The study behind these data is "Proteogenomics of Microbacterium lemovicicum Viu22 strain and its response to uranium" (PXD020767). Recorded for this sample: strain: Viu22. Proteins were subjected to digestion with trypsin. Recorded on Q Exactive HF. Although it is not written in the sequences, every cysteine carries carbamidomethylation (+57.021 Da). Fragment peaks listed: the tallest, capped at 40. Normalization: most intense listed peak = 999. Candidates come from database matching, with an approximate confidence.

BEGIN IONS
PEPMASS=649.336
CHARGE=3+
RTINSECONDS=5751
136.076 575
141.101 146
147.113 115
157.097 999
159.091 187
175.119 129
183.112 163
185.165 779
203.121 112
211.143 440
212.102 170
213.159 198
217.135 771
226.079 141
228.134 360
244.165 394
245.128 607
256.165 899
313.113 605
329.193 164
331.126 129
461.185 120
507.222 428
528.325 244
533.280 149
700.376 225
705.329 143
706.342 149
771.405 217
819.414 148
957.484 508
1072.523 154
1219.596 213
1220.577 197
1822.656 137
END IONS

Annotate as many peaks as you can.
147.11  y1 +K
244.17  y2 +P
528.33  y4 +RQ
700.38  y6 +GD
771.41  y7 +A
957.48  y8 +W
1072.52  y9 +D
1219.60  y10 +F
157.10  b2 +GV
256.17  b3 +V
507.22  int. PFFD
159.09  imm(W)

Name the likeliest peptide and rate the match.
GVVINPFFDWAGDRQPK (99%)

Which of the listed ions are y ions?
y1, y2, y4, y6, y7, y8, y9 and y10.

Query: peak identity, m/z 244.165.
That's y2 at m/z 244.165, in other words the last 2 residues (PK), charge 1+.